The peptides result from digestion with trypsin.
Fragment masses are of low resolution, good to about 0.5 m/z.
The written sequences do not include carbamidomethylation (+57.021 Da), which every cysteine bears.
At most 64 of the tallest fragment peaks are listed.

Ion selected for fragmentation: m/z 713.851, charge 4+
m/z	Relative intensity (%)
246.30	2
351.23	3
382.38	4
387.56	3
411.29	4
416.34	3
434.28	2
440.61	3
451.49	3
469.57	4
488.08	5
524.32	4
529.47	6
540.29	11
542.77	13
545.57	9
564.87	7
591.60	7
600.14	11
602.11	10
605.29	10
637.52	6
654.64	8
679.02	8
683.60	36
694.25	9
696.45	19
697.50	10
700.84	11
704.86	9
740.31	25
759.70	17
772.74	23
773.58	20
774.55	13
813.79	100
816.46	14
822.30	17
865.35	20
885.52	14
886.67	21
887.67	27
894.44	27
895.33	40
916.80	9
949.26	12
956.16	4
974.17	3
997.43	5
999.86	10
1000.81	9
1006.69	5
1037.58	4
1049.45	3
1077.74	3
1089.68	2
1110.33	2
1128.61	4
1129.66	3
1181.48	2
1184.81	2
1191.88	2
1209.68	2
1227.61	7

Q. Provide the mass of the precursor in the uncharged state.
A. The m/z less the proton mass (1.00728), all multiplied by 4, is 2851.375 Da.

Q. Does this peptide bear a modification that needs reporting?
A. No.

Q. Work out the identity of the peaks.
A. y14^2 (813.79) | y12^2 (683.60) | y24^3 (894.44) | y13^2 (740.31) | y23^3 (865.35) | y22^3 (822.30) | b8 (885.52) | y14^3 (542.77) | y17^2 (949.26) | y10^2 (545.57) | b13-18^2 (679.02) | b11^2 (564.87) | b12 (1227.61) | y8^2 (451.49) | y10 (1089.68) | y11-18 (1184.81)

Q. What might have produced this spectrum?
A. DGSEETHEADGVFIYIGMKPLTAPFK
Estimated probability: 99%

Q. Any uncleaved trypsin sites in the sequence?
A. It has none.